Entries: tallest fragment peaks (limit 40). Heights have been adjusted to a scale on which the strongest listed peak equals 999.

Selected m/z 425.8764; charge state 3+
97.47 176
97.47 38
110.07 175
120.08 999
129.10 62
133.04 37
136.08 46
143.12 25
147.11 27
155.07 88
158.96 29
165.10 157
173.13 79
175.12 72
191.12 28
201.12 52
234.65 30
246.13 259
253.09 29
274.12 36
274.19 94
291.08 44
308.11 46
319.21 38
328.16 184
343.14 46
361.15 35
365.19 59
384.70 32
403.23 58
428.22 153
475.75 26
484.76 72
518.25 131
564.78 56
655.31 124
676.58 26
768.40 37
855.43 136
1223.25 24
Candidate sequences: {"FC(cam)ISIHDEVR": 0.99}
PTMs: carbamidomethylation on C2
Mass error: -0.3 ppm
Source protein: DNA polymerase subunit gamma-1 (POLG, P54098)
Protein positions: 1129-1138
Species: Homo sapiens
Neutral mass: 1274.607 Da
Residues whose order the peaks leave open: none
Peak assignments: [(120.08, "imm F"), (246.13, "int C(cam)I-CO"), (328.16, "y5^2+"), (110.07, "imm H"), (428.22, "y7^2+"), (855.43, "y7"), (518.25, "y4"), (655.31, "y5"), (274.19, "y2"), (173.13, "int IS-CO"), (484.76, "y8^2+"), (175.12, "y1"), (403.23, "y3"), (564.78, "y9^2+"), (201.12, "int IS"), (343.14, "int C(cam)IS-H2O"), (308.11, "b2"), (768.40, "y6"), (133.04, "imm C(cam)"), (274.12, "int C(cam)I"), (361.15, "int C(cam)IS"), (384.70, "y6^2+"), (253.09, "int HD"), (475.75, "y8-H2O^2+")]

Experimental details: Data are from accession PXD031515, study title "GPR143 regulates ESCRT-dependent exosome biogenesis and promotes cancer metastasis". Taxon: Homo sapiens. Source instrument: Q Exactive.